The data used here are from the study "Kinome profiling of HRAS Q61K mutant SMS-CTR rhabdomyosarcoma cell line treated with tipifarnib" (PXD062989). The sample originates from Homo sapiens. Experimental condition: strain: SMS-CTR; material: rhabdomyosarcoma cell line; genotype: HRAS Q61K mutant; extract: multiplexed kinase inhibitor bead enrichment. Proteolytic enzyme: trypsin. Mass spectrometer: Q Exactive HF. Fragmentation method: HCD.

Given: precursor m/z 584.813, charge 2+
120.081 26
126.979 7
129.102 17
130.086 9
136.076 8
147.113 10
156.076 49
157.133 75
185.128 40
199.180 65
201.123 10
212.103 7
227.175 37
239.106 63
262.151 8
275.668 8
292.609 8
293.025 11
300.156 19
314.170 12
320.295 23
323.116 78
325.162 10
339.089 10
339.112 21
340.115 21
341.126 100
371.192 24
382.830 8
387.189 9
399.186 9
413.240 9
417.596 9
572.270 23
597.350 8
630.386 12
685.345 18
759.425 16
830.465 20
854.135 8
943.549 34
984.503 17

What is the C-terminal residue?
Histidine, i.e. H.

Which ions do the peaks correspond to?
mz,ion
156.076,y1
157.133,a2
185.128,b2
300.156,internal LAD
371.192,b4
413.240,internal LADI
572.270,y5
597.350,b6
685.345,y6
984.503,y9

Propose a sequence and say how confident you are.
ALADILSESLH 99%

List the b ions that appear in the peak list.
b2, b4 and b6.